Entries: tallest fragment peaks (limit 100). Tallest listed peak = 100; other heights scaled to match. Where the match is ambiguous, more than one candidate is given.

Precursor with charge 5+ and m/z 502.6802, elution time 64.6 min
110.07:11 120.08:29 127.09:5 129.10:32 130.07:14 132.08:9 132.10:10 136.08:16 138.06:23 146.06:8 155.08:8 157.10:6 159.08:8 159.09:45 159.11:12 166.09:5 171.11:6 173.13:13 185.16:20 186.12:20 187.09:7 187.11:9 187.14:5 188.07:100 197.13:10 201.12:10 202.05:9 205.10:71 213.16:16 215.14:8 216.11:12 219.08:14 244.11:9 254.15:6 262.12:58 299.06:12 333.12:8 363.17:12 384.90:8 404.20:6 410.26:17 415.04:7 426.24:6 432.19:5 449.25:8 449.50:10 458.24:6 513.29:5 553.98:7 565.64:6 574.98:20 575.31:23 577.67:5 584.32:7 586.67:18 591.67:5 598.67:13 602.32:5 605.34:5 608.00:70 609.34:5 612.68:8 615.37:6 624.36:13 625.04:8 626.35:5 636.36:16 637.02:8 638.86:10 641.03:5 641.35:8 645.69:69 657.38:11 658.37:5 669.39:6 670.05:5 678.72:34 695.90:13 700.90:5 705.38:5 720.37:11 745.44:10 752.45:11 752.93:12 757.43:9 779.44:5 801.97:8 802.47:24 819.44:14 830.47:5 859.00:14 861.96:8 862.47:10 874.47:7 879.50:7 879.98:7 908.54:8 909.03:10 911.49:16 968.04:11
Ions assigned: y1 +W 205.10; y2 +G 262.12; y3 +T 363.17; b2 +AM[+15.9949] 219.08; b3 +N 333.12; b4 +V 432.19; b16++ 861.96; b16+++ 574.98; b17++ +V 911.49; b17+++ 608.00; b18++ +I 968.04; b18+++ 645.69; b19+++ +V 678.72; y1-H2O 187.09; y2-H2O 244.11; y4-H2O 458.24; b2-CH4SO 155.08; a4 404.20; immonium F 120.08; immonium W 159.09; b16+++ M+1 575.31
Hits:
* AM[+15.9949]NVGKARGFFKKGDVVIVLTGW - 90%
Modified residues: oxidation on M2 | Calculated mass: 2508.3675 Da | Bonds covered: 10 of 22 | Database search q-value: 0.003 | Species: Homo sapiens | Measured neutral mass: 2508.365 Da

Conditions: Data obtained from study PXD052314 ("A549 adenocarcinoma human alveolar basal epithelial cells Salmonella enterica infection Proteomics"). Species listed for the study: Escherichia coli and Homo sapiens. The peptides were not produced by a protease digestion step. The peptide ions were fragmented by HCD; the mass spectrometer was Orbitrap Exploris 480.